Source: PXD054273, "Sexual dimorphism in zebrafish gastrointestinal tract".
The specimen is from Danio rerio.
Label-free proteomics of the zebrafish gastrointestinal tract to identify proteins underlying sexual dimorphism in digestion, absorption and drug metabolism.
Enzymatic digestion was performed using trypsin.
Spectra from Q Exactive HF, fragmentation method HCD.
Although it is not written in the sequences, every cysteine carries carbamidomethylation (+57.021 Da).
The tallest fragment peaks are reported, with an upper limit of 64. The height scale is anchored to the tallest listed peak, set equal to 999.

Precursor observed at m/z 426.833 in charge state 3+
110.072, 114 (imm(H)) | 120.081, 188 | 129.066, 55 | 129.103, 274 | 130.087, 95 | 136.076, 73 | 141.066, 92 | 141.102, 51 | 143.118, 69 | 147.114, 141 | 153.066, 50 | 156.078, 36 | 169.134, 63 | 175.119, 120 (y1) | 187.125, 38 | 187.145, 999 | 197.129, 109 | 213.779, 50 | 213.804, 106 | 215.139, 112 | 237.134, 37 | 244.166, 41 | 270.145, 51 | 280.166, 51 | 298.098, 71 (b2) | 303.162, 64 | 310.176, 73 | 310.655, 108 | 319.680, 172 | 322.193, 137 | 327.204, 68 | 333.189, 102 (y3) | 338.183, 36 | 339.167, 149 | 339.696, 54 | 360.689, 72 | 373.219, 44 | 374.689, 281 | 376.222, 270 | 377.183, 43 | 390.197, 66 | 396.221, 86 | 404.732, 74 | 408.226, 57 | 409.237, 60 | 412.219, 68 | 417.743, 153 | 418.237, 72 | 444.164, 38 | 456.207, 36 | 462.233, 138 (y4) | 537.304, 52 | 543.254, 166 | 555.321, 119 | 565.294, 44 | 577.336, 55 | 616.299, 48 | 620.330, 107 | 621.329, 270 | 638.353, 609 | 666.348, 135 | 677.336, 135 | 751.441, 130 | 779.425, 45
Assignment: HCECTEEGTR
Match probability: 0.90
Share of listed intensity explained: 7% | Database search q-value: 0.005 | Species: Danio rerio | Measured neutral mass: 1277.477 Da | Order taken from the database: H1-C2, E3-E6, G8-T9